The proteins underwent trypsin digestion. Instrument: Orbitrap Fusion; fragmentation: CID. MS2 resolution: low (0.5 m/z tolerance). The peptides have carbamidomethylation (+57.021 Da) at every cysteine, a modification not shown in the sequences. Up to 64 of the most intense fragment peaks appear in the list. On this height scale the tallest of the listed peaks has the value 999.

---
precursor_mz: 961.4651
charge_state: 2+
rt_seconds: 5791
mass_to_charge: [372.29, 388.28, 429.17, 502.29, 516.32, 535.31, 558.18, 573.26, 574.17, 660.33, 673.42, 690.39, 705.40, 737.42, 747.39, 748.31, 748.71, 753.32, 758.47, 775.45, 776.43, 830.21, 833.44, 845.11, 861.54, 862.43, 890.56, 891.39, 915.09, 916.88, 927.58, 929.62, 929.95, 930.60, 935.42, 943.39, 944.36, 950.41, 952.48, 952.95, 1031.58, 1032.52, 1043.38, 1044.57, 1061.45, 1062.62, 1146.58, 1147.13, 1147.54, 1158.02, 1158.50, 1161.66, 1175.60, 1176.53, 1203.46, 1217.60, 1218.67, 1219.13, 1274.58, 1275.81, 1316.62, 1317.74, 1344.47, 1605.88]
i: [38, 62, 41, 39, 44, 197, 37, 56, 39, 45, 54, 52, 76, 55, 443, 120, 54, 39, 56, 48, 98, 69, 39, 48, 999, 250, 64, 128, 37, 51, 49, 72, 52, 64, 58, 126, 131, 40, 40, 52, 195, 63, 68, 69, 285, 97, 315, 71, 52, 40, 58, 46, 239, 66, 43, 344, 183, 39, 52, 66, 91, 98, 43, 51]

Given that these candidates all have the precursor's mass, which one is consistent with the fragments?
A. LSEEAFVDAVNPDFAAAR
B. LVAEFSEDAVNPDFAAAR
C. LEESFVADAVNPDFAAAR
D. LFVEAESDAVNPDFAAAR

C fits best. Compare the matched b and y ions: 13 for A, 14 for B, 18 for C and 13 for D.

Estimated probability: 99%
Assignments:
388.28,y4
535.31,y5
747.39,y7
861.54,y8
1031.58,y10
516.32,y10²⁺
1146.58,y11
1217.60,y12
1316.62,y13
372.29,b3
705.40,b6
776.43,b7
891.39,b8
1061.45,b10
1175.60,b11
1605.88,b15
943.39,y9-NH3
758.47,b7-H2O
944.36,b9-H2O
1158.50,b11-NH3
952.48,prec-H2O²⁺
748.31,y7 M+1
862.43,y8 M+1
1032.52,y10 M+1
1062.62,b10 M+1
1176.53,b11 M+1
1218.67,y12 M+1